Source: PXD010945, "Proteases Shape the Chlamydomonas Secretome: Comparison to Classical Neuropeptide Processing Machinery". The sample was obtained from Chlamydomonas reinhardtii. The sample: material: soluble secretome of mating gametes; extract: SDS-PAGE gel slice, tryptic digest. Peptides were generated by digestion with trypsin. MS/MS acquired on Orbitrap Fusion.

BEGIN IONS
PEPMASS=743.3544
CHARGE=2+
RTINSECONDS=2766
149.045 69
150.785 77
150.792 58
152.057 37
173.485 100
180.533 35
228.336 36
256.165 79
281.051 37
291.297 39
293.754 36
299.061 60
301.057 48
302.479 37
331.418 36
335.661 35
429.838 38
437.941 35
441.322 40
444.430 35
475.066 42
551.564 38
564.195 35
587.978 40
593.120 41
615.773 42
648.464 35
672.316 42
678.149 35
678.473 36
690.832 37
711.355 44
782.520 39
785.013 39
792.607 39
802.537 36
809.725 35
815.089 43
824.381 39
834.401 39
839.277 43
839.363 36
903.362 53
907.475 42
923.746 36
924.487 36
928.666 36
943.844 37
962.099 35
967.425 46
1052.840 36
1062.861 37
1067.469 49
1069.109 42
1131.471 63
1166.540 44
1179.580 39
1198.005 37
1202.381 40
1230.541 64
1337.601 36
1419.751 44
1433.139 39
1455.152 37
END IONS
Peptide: AAIVDIDENM[Oxidation]NHK
How sure: probable
Formula: C61H100N18O23S | Calculated mass: 1484.6929 Da | Protein match: Serine/threonine-protein phosphatase (CHLRE_09g391023v5, A0A2K3DE67) | Protein's organism: Chlamydomonas reinhardtii
What each peak is:
ion	m/z
b3	256.165
y10²⁺	615.773
y11²⁺	672.316
precursor-CH4SO²⁺	711.355
y7-CH4SO	839.363
y7	903.362
y9-CH4SO	1067.469
y9	1131.471
y10-CH4SO	1166.540
y10	1230.541